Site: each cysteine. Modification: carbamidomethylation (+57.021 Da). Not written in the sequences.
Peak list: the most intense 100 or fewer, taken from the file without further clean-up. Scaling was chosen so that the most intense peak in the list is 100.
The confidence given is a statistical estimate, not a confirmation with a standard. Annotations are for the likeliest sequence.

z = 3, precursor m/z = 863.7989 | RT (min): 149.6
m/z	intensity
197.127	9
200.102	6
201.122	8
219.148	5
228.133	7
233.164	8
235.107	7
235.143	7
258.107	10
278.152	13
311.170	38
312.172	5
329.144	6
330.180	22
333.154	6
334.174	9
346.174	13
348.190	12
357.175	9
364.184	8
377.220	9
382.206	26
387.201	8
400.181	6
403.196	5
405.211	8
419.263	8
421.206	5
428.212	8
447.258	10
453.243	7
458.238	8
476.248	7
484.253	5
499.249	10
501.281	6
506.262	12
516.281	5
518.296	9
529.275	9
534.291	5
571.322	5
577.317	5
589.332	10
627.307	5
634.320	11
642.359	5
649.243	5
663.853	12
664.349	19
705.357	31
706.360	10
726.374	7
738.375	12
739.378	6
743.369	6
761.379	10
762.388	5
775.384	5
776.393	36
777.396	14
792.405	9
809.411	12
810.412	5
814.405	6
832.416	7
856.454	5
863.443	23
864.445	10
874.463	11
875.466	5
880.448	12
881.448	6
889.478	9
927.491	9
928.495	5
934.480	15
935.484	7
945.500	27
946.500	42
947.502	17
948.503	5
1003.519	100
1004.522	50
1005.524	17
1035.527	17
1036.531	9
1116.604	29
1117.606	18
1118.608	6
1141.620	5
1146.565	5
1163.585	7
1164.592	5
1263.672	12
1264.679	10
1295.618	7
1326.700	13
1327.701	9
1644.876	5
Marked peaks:
y2 +MK	278.152
y3 +V	377.220
y4 +E	506.262
y5 +Q	634.320
y6 +A	705.357
y7 +A	776.393
y8 +L	889.478
y9 +G	946.500
y10 +G	1003.519
y11 +I	1116.604
y12 +F	1263.672
y16	1644.876
b2 +LS	201.122
b3 +F	348.190
b4 +V	447.258
b5 +A	518.296
b6 +A	589.332
b8 +GD	761.379
b9 +L	874.463
b10 +A	945.500
b12 +PV	1141.620
b14 +NA	1326.700
b3-H2O	330.180
b6-H2O	571.322
b8-H2O	743.369
b9-H2O	856.454
b10-H2O	927.491
a4	419.263
int PV	197.127
int AQ	200.102
int IGG	228.133
int SF	235.107
int QE	258.107
int PVN	311.170
int AQE	329.144
int NAF	333.154
int SFV	334.174
int QEV	357.175
int APVN	382.206
int AAQE	400.181
int SFVA	405.211
int AQEV	428.212
int PVNAF	529.275
int PVNAFI	642.359
int PVN iso1	312.172
y6 iso1	706.360
b8 iso1	762.388
y7 iso1	777.396
b9 iso1	875.466
b10-H2O iso1	928.495
y9 iso1	947.502
y9 iso2	948.503
y10 iso1	1004.522
y10 iso2	1005.524
y11 iso1	1117.606
y11 iso2	1118.608
y12 iso1	1264.679
b14 iso1	1327.701
Peptide candidates: {"LSFVAAGDLAPVNAFIGGLAAQEVMK": "near certain, 99%"}
Modified residues: none; Bond coverage: 20 of 25; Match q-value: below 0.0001; Taxon: Sparus aurata; Neutral mass: 2588.375 Da; Order taken from the database: L1-S2, G7-D8, P11-V12, N13-A14, M25-K26

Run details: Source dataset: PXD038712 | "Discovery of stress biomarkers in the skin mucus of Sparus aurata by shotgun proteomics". Source organism: Sparus aurata. Conditions of this sample: material: skin mucus; treatment: hypoxia. Proteins were proteolysed with trypsin. MS/MS acquired on Q Exactive.